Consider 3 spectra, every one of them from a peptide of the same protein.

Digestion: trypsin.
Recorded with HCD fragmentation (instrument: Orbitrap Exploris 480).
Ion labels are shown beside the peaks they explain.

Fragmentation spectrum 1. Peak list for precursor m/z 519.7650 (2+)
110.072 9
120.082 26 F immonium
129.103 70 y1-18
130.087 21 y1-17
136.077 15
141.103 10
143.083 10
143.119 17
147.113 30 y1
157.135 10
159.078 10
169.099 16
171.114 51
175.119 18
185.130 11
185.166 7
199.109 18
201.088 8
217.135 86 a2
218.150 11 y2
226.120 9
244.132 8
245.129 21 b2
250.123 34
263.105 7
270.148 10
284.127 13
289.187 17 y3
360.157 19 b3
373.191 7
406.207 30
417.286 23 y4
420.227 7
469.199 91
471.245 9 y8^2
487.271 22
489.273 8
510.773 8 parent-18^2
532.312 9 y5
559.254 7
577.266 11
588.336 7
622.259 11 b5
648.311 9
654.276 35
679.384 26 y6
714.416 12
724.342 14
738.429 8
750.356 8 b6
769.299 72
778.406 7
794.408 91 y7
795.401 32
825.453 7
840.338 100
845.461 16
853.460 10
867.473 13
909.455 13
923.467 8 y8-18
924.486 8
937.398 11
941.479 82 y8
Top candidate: PFDFDKAAK
Posterior probability: 0.90
Not ruled out: none

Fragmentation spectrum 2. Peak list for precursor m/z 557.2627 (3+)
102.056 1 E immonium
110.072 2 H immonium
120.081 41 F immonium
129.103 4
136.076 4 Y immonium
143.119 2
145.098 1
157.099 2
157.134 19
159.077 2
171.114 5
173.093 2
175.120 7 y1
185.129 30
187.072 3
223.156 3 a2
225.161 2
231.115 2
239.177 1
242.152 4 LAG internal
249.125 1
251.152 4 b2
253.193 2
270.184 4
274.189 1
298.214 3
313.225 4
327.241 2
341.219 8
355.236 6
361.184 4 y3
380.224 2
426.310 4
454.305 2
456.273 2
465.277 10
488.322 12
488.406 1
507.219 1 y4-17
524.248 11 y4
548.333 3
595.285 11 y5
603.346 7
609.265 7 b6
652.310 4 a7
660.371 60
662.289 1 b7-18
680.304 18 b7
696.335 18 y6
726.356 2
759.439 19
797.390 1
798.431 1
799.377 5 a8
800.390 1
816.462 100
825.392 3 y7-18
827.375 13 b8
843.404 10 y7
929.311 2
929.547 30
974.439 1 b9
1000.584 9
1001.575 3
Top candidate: HLAGDDAFFTAYGER
Posterior probability: 0.99
Not ruled out: none
Probably mixed in: LAIGVGDTLVR (2+), giving b2 (185.13); y2 (274.19); b3 (298.21); b4 (355.24); b5 (454.31); y4 (488.32); y5 (603.35); y6 (660.37); y7 (759.44); y8 (816.46); y9 (929.55); y10 (1000.58)

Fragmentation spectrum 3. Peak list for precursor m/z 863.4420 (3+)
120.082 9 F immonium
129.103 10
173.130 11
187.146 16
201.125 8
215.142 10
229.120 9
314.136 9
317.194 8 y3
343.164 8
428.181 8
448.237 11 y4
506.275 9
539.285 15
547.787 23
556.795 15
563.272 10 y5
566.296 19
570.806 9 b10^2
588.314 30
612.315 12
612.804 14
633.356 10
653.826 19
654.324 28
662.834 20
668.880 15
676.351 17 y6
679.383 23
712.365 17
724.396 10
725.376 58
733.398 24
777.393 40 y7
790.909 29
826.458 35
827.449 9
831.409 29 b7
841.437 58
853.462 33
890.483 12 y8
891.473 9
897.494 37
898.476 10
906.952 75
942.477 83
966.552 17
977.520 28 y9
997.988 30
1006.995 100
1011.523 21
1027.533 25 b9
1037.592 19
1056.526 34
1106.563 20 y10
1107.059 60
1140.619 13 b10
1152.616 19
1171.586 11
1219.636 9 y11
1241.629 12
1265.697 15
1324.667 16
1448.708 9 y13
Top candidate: EFDRPSVPVLNDLESLTLDMAAR
Posterior probability: 0.99
Not ruled out: none
Probably mixed in: TIVHDLFANTETVEAMTDEALDALKHGEVQR (4+), giving b2 (215.14); b5 (566.30); y5 (588.31); b6 (679.38); y6 (725.38); b7 (826.46); b8 (897.49); y8 (966.55); y9 (1037.59); y10 (1152.62); b11 (1241.63)

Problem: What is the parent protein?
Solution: Formate dehydrogenase accessory protein FdhE (C3Y92_09230, A0A4P6HKE5, Solidesulfovibrio carbinolicus).

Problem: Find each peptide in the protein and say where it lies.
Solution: PFDFDKAAK (2-10), HLAGDDAFFTAYGER (124-138), EFDRPSVPVLNDLESLTLDMAAR (258-280).

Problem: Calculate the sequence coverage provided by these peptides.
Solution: 16% of the sequence (47 out of 294 residues).